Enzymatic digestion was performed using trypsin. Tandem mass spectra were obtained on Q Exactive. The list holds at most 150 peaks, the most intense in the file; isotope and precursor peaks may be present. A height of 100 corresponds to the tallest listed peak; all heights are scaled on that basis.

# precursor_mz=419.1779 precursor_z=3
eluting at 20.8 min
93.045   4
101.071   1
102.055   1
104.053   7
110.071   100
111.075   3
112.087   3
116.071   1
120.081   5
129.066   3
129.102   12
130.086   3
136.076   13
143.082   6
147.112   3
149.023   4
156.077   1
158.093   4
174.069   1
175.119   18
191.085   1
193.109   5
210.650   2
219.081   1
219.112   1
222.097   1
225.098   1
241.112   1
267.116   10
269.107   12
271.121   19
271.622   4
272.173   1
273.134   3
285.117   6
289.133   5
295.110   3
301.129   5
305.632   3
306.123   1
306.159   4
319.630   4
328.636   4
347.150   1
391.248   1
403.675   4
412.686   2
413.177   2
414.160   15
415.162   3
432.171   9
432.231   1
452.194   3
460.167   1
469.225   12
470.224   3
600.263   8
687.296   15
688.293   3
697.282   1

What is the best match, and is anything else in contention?
HMYHSMYMR
Confidence: 0.99
Could also be: nothing close

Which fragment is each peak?
104.053 (M immonium) | 110.071 (H immonium) | 111.075 (H immonium M+1) | 112.087 (R-NH3 immonium) | 136.076 (Y immonium) | 158.093 (y1-NH3) | 175.119 (y1) | 191.085 (int(SM-CO)) | 219.081 (int(SM)) | 225.098 (int(HS)) | 241.112 (a2) | 267.116 (int(MY-CO)) | 269.107 (b2) | 273.134 (int(YH-CO)) | 285.117 (b4 2+) | 289.133 (y2-NH3) | 295.110 (int(MY)) | 301.129 (int(YH)) | 306.159 (y2) | 319.630 (b5-H2O 2+) | 328.636 (b5 2+) | 403.675 (y6-H2O 2+) | 412.686 (y6 2+) | 413.177 (precursor-H2O 3+) | 414.160 (b3-H2O) | 415.162 (b3-H2O M+1) | 432.171 (b3) | 452.194 (y3-NH3) | 469.225 (y3) | 470.224 (y3 M+1) | 600.263 (y4) | 687.296 (y5)